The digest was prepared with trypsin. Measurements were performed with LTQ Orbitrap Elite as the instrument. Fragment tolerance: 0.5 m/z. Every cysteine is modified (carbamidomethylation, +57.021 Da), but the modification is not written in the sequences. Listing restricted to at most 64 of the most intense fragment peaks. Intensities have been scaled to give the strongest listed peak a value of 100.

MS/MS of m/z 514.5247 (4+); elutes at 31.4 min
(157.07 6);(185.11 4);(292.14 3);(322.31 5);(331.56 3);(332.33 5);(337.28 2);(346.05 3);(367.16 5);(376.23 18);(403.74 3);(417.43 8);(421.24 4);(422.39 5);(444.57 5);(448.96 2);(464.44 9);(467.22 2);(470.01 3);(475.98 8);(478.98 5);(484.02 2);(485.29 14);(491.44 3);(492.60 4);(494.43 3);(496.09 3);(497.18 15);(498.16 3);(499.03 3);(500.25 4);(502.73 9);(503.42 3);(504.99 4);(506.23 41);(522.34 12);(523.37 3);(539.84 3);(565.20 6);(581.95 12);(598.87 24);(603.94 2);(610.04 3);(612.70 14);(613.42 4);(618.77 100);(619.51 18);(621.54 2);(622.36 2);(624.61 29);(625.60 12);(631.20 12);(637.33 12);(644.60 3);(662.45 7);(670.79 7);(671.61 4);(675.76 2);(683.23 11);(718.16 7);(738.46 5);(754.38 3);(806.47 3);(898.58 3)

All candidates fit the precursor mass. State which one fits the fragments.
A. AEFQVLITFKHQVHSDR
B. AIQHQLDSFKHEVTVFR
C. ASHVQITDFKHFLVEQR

Option B.

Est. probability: 99%
Fragment assignments:
b2: 185.11
y2: 322.31
y10^3+: 417.43
y3: 421.24
b13-18^3+: 506.23
y4: 522.34
y4 iso1: 523.37
y9^2+ or y14^3+: 581.95
y15-18^3+ or y15-17^3+: 618.77
y15^3+: 624.61
y11^2+: 683.23
b7: 806.47